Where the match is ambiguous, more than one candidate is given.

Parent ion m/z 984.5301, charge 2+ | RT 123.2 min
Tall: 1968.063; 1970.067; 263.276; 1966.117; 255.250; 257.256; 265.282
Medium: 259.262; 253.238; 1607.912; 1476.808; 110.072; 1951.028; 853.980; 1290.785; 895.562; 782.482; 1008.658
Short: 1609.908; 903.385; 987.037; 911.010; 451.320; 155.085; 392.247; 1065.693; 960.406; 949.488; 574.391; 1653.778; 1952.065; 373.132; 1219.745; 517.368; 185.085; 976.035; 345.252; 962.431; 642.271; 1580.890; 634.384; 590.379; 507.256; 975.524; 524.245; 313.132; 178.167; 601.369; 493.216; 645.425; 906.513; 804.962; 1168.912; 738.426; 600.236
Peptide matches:
1) [TMTpro]-VLGAHILGPGAGEMVNE	99%
Elemental formula: C80[13C]7H143N21[15N]2O26S
Theoretical neutral mass: 1967.0471 Da
Mass error: -0.7 ppm
Intensity explained: 36%
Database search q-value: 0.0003
Neutral mass: 1967.046 Da
Specificity: one end was not made by the enzyme
Interpreted peaks:
imm(H): 110.072
b2: 517.368
b3: 574.391
b10-H2O²⁺: 601.369
b4: 645.425
b5: 782.482
b15²⁺: 853.980
b6: 895.562
y9: 903.385
b16²⁺: 911.010
y10: 960.406
precursor-H2O²⁺: 975.524
b7: 1008.658
b10: 1219.745
b11: 1290.785
b14: 1607.912
precursor: 1968.063

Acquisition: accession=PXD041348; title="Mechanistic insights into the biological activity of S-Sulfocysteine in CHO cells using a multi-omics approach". Species sampled: Cricetulus griseus. The sample: run type: fraction series; strain: CHO-K1 GS; material: cells; extract: tryptic peptides, high pH reversed-phase fraction; fraction: fraction 3. Protease: trypsin. Instrument = timsTOF Pro.